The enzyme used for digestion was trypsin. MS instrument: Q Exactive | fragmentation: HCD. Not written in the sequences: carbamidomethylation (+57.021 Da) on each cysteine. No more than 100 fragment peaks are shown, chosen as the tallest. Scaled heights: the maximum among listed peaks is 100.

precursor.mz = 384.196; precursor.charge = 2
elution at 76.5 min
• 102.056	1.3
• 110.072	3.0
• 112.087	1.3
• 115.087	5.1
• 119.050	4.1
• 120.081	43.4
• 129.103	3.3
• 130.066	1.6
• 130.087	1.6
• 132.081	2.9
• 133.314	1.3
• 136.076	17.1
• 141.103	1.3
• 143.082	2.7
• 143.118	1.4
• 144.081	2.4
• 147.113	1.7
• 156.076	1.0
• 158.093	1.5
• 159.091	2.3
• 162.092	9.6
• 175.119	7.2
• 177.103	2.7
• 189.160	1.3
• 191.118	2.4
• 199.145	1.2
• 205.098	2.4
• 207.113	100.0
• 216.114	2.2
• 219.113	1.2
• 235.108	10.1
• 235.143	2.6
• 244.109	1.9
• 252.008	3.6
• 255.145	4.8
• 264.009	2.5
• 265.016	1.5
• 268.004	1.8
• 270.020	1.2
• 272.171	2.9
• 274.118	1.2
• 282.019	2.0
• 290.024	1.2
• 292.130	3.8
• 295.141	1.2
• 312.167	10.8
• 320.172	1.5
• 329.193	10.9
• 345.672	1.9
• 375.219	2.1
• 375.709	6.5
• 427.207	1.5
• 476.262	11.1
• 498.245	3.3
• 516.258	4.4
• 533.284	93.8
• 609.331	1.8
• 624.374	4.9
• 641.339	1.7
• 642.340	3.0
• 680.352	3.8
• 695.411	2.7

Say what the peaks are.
[(112.09, "imm(R-NH3)"), (120.08, "imm(F)"), (158.09, "y1-NH3"), (175.12, "y1"), (177.10, "FG-CO internal"), (205.10, "FG internal"), (207.11, "a2"), (235.11, "b2"), (255.15, "y2-NH3"), (272.17, "y2"), (274.12, "b3-H2O"), (292.13, "b3"), (312.17, "y3-NH3"), (329.19, "y3"), (476.26, "y4"), (516.26, "y5-NH3"), (533.28, "y5"), (680.35, "y6")]

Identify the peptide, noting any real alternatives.
SFGFGPR (confidence 0.98)

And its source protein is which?
Cholesterol side-chain cleavage enzyme, mitochondrial (cyp11a1.2, A0A8M9Q8E0, Danio rerio), residues 448 to 454 (shared; other genes: 4).

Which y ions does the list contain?
y1, y2, y3, y4, y5 and y6.

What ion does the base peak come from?
m/z 207.113, ion a2, the first 2 residues (SF), charge 1+, minus CO.

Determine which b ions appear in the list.
b2 and b3.